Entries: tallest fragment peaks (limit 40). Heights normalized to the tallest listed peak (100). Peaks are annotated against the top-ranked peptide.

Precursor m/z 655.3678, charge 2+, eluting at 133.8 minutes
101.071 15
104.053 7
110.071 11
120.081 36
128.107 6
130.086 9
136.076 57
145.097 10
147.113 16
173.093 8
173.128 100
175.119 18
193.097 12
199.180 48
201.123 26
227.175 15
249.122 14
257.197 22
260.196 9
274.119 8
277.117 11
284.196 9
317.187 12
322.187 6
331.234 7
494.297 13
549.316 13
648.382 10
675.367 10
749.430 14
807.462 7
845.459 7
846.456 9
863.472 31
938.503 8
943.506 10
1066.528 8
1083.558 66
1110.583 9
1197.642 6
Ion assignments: 175.119 -> y1+ +R; 322.187 -> y2+ +F; 549.316 -> y4+ +NL; 648.382 -> y5+ +V; 749.430 -> y6+ +T; 863.472 -> y7+ +N; 1083.558 -> y9+ +GY; 227.175 -> b2+ +IL; 284.196 -> b3+ +G; 845.459 -> y7-H2O+; 1066.528 -> y9-NH3+; 199.180 -> a2+; 120.081 -> imm. F; 136.076 -> imm. Y
Sequence: ILGYNTVNLFR (99%)
Mods: none
Calculated monoisotopic mass: 1308.7190 Da
Error: +1.5 ppm
Measured neutral mass: 1308.721 Da
Order not shown by the fragments: N8-L9
Probably co-isolated: TVTAMDVVYALK (2+, m/z 655.85): 147.113 -> y1+; 201.123 -> b2+; 260.196 -> y2+; 331.234 -> y3+; 494.297 -> y4+; 807.462 -> y7+; 938.503 -> y8+; 1110.583 -> y10+

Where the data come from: The sample was prepared from Schistosoma mansoni. Sample conditions: material: male head; time: adult, 45 days after mouse infection; sex: male. The digest was prepared with trypsin.